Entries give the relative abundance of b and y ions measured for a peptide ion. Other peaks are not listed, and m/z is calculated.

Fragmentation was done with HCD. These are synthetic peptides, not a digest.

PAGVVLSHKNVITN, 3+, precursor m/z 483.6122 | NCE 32
mz 133.0608 intens 999 <y1>
mz 169.0972 intens 609 <b2>
mz 226.1186 intens 440 <b3>
mz 234.1084 intens 819 <y2>
mz 325.1870 intens 789 <b4>
mz 347.1925 intens 40 <y3>
mz 381.2189 intens 60 <b8^2>
mz 413.2325 intens 20 <y7^2>
mz 424.2554 intens 559 <b5>
mz 445.2664 intens 140 <b9^2>
mz 456.7485 intens 20 <y8^2>
mz 502.2878 intens 649 <b10^2>
mz 537.3395 intens 230 <b6>
mz 551.8220 intens 809 <b11^2>
mz 608.3641 intens 130 <b12^2>
mz 624.3715 intens 100 <b7>
mz 640.8697 intens 30 <y12^2>
mz 658.8879 intens 80 <b13^2>
mz 676.3882 intens 80 <y13^2>
mz 688.3988 intens 130 <y6>
mz 761.4304 intens 60 <b8>
mz 825.4577 intens 60 <y7>
mz 889.5254 intens 50 <b9>
mz 912.4897 intens 50 <y8>
mz 1025.5739 intens 40 <y9>
mz 1102.6367 intens 40 <b11>

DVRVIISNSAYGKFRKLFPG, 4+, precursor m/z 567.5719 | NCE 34
mz 173.0921 intens 719 <y2>
mz 215.1026 intens 40 <b2>
mz 235.6397 intens 20 <b4^2>
mz 292.1818 intens 50 <b5^2>
mz 320.1605 intens 140 <y3>
mz 348.7238 intens 20 <b6^2>
mz 371.2037 intens 110 <b3>
mz 392.2398 intens 30 <b7^2>
mz 404.9011 intens 20 <y10^3>
mz 428.5801 intens 10 <y11^3>
mz 457.5908 intens 30 <y12^3>
mz 470.2722 intens 400 <b4>
mz 492.7773 intens 30 <b9^2>
mz 495.6051 intens 20 <y13^3>
mz 524.6158 intens 40 <y14^3>
mz 525.3163 intens 80 <y9^2>
mz 562.3105 intens 30 <y15^3>
mz 583.3562 intens 999 <b5>
mz 606.8480 intens 240 <y10^2>
mz 642.3666 intens 200 <y11^2>
mz 685.0617 intens 10 <y18^3>
mz 685.8826 intens 240 <y12^2>
mz 696.4403 intens 230 <b6>
mz 699.0652 intens 10 <b18^3>
mz 702.3857 intens 20 <b13^2>
mz 717.4406 intens 10 <y6>
mz 742.9041 intens 170 <y13^2>
mz 783.4723 intens 80 <b7>
mz 786.4201 intens 310 <y14^2>
mz 842.9621 intens 40 <y15^2>
mz 864.5090 intens 40 <y7>
mz 897.5153 intens 50 <b8>
mz 1049.6255 intens 30 <y9>

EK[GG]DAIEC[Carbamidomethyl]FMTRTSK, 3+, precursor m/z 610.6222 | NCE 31
mz 147.1128 intens 150 <y1>
mz 234.1448 intens 80 <y2>
mz 296.6743 intens 30 <y5^2>
mz 335.1925 intens 60 <y3>
mz 362.1945 intens 100 <y6^2>
mz 372.1878 intens 110 <b2>
mz 435.7287 intens 90 <y7^2>
mz 491.2936 intens 80 <y4>
mz 515.7441 intens 350 <y8^2>
mz 580.2654 intens 549 <y9^2>
mz 592.3413 intens 509 <y5>
mz 636.8074 intens 270 <y10^2>
mz 671.3359 intens 60 <b5>
mz 672.3259 intens 370 <y11^2>
mz 723.3818 intens 709 <y6>
mz 729.8394 intens 999 <y12^2>
mz 800.3785 intens 70 <b6>
mz 850.9084 intens 70 <y13^2>
mz 870.4502 intens 509 <y7>
mz 1030.4808 intens 380 <y8>
mz 1159.5234 intens 220 <y9>

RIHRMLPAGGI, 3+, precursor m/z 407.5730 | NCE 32
mz 132.1019 intens 719 <y1>
mz 189.1234 intens 300 <y2>
mz 246.1448 intens 30 <y3>
mz 270.1924 intens 30 <b2>
mz 282.1799 intens 180 <b4^2>
mz 347.7001 intens 160 <b5^2>
mz 404.2422 intens 679 <b6^2>
mz 407.2514 intens 110 <b3>
mz 414.2347 intens 20 <y5>
mz 452.7685 intens 170 <b7^2>
mz 488.2871 intens 340 <b8^2>
mz 516.7978 intens 969 <b9^2>
mz 545.3085 intens 999 <b10^2>
mz 694.3929 intens 20 <b5>
mz 807.4771 intens 20 <b6>

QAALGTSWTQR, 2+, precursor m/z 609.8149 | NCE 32
mz 175.1190 intens 70 <y1>
mz 200.1030 intens 270 <b2>
mz 271.1401 intens 240 <b3>
mz 303.1775 intens 40 <y2>
mz 384.2242 intens 30 <b4>
mz 404.2252 intens 100 <y3>
mz 590.3045 intens 120 <y4>
mz 677.3365 intens 240 <y5>
mz 778.3842 intens 220 <y6>
mz 835.4057 intens 999 <y7>
mz 948.4897 intens 370 <y8>
mz 1019.5269 intens 450 <y9>
mz 1090.5640 intens 80 <y10>

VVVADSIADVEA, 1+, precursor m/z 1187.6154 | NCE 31
mz 199.1441 intens 989 <b2>
mz 219.0975 intens 51 <y2>
mz 298.2125 intens 938 <b3>
mz 369.2496 intens 489 <b4>
mz 484.2766 intens 693 <b5>
mz 571.3086 intens 999 <b6>
mz 684.3926 intens 377 <b7>
mz 755.4298 intens 255 <b8>
mz 870.4567 intens 703 <b9>
mz 969.5251 intens 92 <b10>

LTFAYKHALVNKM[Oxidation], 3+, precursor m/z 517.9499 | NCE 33
mz 166.0532 intens 999 <y1>
mz 215.1390 intens 390 <b2>
mz 294.1482 intens 190 <y2>
mz 408.1911 intens 250 <y3>
mz 414.7234 intens 90 <y7^2>
mz 433.2445 intens 40 <b4>
mz 466.7531 intens 40 <b8^2>
mz 478.7709 intens 100 <y8^2>
mz 507.2596 intens 170 <y4>
mz 560.3026 intens 160 <y9^2>
mz 595.8212 intens 450 <y10^2>
mz 620.3436 intens 190 <y5>
mz 669.3553 intens 619 <y11^2>
mz 691.3807 intens 170 <y6>
mz 719.8792 intens 509 <y12^2>
mz 828.4396 intens 230 <y7>
mz 932.4988 intens 40 <b8>
mz 956.5346 intens 40 <y8>
mz 1045.5829 intens 60 <b9>

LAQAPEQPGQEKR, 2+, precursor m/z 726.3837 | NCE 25
mz 313.1870 intens 428 <b3>
mz 384.2242 intens 357 <b4>
mz 534.7753 intens 357 <y9^2>
mz 570.2938 intens 214 <y10^2>
mz 634.3231 intens 285 <y11^2>
mz 669.8417 intens 143 <y12^2>
mz 714.3893 intens 357 <y6>
mz 738.3781 intens 71 <b7>
mz 842.4479 intens 71 <y7>
mz 1068.5432 intens 999 <y9>
mz 1139.5803 intens 214 <y10>

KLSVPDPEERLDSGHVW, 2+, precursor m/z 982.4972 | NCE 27
mz 205.0972 intens 20 <y1>
mz 242.1863 intens 40 <b2>
mz 304.1656 intens 40 <y2>
mz 329.2183 intens 40 <b3>
mz 428.2867 intens 380 <b4>
mz 441.2245 intens 30 <y3>
mz 498.2459 intens 30 <y4>
mz 585.2780 intens 140 <y5>
mz 640.3665 intens 519 <b6>
mz 662.8177 intens 100 <y11^2>
mz 768.8575 intens 150 <y13^2>
mz 818.3917 intens 50 <y14^2>
mz 830.9181 intens 500 <b15^2>
mz 861.9077 intens 150 <y15^2>
mz 866.4618 intens 330 <b8>
mz 880.4523 intens 999 <b16^2>
mz 918.4498 intens 90 <y16^2>
mz 969.4901 intens 30 <y8>
mz 1098.5327 intens 50 <y9>
mz 1324.6281 intens 370 <y11>
mz 1379.7166 intens 50 <b12>
mz 1536.7078 intens 160 <y13>

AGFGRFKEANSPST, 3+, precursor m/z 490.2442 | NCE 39
mz 120.0655 intens 999 <y1>
mz 129.0659 intens 280 <b2>
mz 207.0975 intens 90 <y2>
mz 276.1343 intens 30 <b3>
mz 304.1503 intens 120 <y3>
mz 333.1557 intens 20 <b4>
mz 447.2350 intens 150 <b8^2>
mz 482.7536 intens 80 <b9^2>
mz 489.2568 intens 170 <b5>
mz 539.7751 intens 120 <b10^2>
mz 583.2911 intens 120 <b11^2>
mz 631.8174 intens 30 <b12^2>
mz 636.3253 intens 120 <b6>
mz 764.4202 intens 130 <b7>
mz 893.4628 intens 130 <b8>
mz 964.4999 intens 50 <b9>
mz 1078.5428 intens 100 <b10>
mz 1165.5748 intens 40 <b11>

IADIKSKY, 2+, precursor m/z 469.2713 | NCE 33
mz 182.0812 intens 539 <y1>
mz 185.1284 intens 370 <b2>
mz 300.1554 intens 420 <b3>
mz 310.1761 intens 999 <y2>
mz 319.6972 intens 160 <y5^2>
mz 377.2107 intens 140 <y6^2>
mz 397.2082 intens 300 <y3>
mz 412.7292 intens 360 <y7^2>
mz 413.2395 intens 180 <b4>
mz 525.3031 intens 440 <y4>
mz 628.3665 intens 50 <b6>
mz 638.3872 intens 370 <y5>
mz 753.4141 intens 619 <y6>
mz 824.4512 intens 809 <y7>

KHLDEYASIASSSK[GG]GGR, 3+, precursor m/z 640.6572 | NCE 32
mz 175.1190 intens 50 <y1>
mz 266.1612 intens 30 <b2>
mz 289.1619 intens 160 <y3>
mz 309.6695 intens 40 <y5^2>
mz 353.1855 intens 60 <y6^2>
mz 393.6927 intens 40 <b6^2>
mz 396.7016 intens 80 <y7^2>
mz 429.2112 intens 60 <b7^2>
mz 432.2201 intens 80 <y8^2>
mz 472.7273 intens 120 <b8^2>
mz 488.7621 intens 30 <y9^2>
mz 529.2693 intens 50 <b9^2>
mz 531.2997 intens 140 <y4>
mz 564.7878 intens 40 <b10^2>
mz 608.3038 intens 40 <b11^2>
mz 618.3318 intens 270 <y5>
mz 623.3148 intens 60 <b5>
mz 705.3638 intens 400 <y6>
mz 786.3781 intens 110 <b6>
mz 792.3959 intens 999 <y7>
mz 857.4152 intens 240 <b7>
mz 863.4330 intens 999 <y8>
mz 944.4472 intens 569 <b8>
mz 976.5170 intens 100 <y9>
mz 1057.5312 intens 120 <b9>
mz 1063.5491 intens 90 <y10>
mz 1128.5684 intens 70 <b10>

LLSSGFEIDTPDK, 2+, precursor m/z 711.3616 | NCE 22
mz 147.1128 intens 20 <y1>
mz 227.1754 intens 779 <b2>
mz 314.2074 intens 170 <b3>
mz 359.1925 intens 210 <y3>
mz 401.2395 intens 30 <b4>
mz 458.2609 intens 50 <b5>
mz 460.2402 intens 160 <y4>
mz 575.2672 intens 140 <y5>
mz 598.2775 intens 270 <y11^2>
mz 605.3293 intens 40 <b6>
mz 654.8195 intens 110 <y12^2>
mz 688.3512 intens 110 <y6>
mz 734.3719 intens 60 <b7>
mz 817.3938 intens 160 <y7>
mz 847.4560 intens 40 <b8>
mz 962.4829 intens 60 <b9>
mz 964.4622 intens 120 <y8>
mz 1021.4836 intens 190 <y9>
mz 1063.5306 intens 50 <b10>
mz 1108.5157 intens 190 <y10>
mz 1195.5477 intens 999 <y11>
mz 1275.6104 intens 10 <b12>
mz 1308.6318 intens 40 <y12>

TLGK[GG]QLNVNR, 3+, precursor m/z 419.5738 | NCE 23
mz 175.1190 intens 30 <y1>
mz 215.1390 intens 250 <b2>
mz 251.6402 intens 10 <y4^2>
mz 289.1619 intens 140 <y2>
mz 308.1823 intens 20 <y5^2>
mz 321.6821 intens 30 <b5^2>
mz 378.2242 intens 20 <b6^2>
mz 388.2303 intens 220 <y3>
mz 493.2805 intens 130 <y7^2>
mz 502.2732 intens 420 <y4>
mz 514.2984 intens 40 <b4>
mz 521.7913 intens 999 <y8^2>
mz 578.3333 intens 110 <y9^2>
mz 615.3573 intens 170 <y5>
mz 642.3569 intens 70 <b5>
mz 743.4158 intens 200 <y6>
mz 755.4410 intens 30 <b6>